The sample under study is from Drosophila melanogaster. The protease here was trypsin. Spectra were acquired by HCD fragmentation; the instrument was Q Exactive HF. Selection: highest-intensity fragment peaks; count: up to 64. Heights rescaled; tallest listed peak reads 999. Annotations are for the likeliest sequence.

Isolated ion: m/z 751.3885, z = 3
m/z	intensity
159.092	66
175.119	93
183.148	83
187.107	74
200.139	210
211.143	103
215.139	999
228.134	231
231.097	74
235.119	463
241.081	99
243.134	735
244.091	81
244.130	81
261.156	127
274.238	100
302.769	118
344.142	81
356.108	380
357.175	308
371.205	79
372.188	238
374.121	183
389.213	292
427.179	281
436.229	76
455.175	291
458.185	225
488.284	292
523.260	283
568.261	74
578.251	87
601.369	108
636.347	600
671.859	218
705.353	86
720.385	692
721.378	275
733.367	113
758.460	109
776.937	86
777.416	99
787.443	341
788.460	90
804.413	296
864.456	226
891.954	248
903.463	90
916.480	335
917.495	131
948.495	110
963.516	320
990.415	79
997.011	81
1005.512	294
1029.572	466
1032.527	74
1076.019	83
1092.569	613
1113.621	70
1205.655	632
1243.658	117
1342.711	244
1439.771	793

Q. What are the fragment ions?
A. 175.119 (y1 +R) | 436.229 (y3 +FN) | 523.260 (y4 +S) | 636.347 (y5 +I) | 864.456 (y7 +LD) | 963.516 (y8 +V) | 1092.569 (y9 +E) | 1205.655 (y10 +L) | 1342.711 (y11 +H) | 671.859 (y11^2) | 1439.771 (y12 +P) | 720.385 (y12^2) | 891.954 (y15^2 +DDL) | 948.495 (y16^2 +L) | 1005.512 (y17^2 +N) | 243.134 (b2 +IE) | 357.175 (b3 +N) | 733.367 (y6-H2O) | 997.011 (y17-NH3^2) | 568.261 (b5-NH3) | 215.139 (a2) | 183.148 (internal LP-CO) | 200.139 (internal NL-CO) | 211.143 (internal LP) | 228.134 (internal NL) | 235.119 (internal PH) | 244.091 (internal EN) | 344.142 (internal LDD) | 458.185 (internal NLDD)

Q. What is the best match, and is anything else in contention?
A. IENLDDLPHLEVLDISFNR (prob. 0.99)

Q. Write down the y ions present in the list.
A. y1, y3, y4, y5, y7, y8, y9, y10, y11, y12, y15, y16 and y17.

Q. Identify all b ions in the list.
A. b2 and b3.

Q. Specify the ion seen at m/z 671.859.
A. Peak m/z 671.859 -> y11^2: the last 11 residues (HLEVLDISFNR), charge 2+.